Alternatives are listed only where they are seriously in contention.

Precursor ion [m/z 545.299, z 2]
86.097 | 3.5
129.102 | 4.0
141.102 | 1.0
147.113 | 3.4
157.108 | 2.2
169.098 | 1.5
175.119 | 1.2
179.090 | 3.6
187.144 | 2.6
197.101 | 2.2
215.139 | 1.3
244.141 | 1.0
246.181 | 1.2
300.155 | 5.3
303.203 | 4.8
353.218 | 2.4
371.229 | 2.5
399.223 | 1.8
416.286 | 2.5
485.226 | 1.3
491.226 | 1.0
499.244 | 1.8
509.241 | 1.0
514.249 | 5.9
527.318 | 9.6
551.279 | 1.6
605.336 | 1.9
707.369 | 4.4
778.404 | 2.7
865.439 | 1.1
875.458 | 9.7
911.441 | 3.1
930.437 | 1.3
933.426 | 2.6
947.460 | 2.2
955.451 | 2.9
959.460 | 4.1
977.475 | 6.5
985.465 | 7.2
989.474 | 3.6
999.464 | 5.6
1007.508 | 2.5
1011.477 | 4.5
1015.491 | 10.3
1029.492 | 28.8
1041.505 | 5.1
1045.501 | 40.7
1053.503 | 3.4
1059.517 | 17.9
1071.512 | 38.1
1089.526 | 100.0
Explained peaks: immonium L/I = 86.10 | y1-H2O = 157.11 | y1 = 175.12 | a2 = 187.14 | b2 = 215.14 | y2-H2O = 244.14 | y5 = 551.28 | y7 = 707.37 | y8 = 778.40 | y9 = 875.46
Putative IDs:
* TLPAGVTSTSR: 0.80

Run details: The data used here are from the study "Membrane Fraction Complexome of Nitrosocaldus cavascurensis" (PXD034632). Material from Candidatus Nitrosocaldus cavascurensis was analysed. Sample conditions: material: cell membrane fraction; medium: freshwater medium with 1 mM ammonium chloride and 1 mM pyruvate; setting: bioreactor batch culture at 68 °C, pH 7.0; extract: n-dodecyl-beta-D-maltoside solubilized membrane proteins, blue-native PAGE gel bands. Proteolysis: trypsin. Acquisition instrument: Q Exactive HF. The software merged each recognised isotope cluster into one peak at charge 1.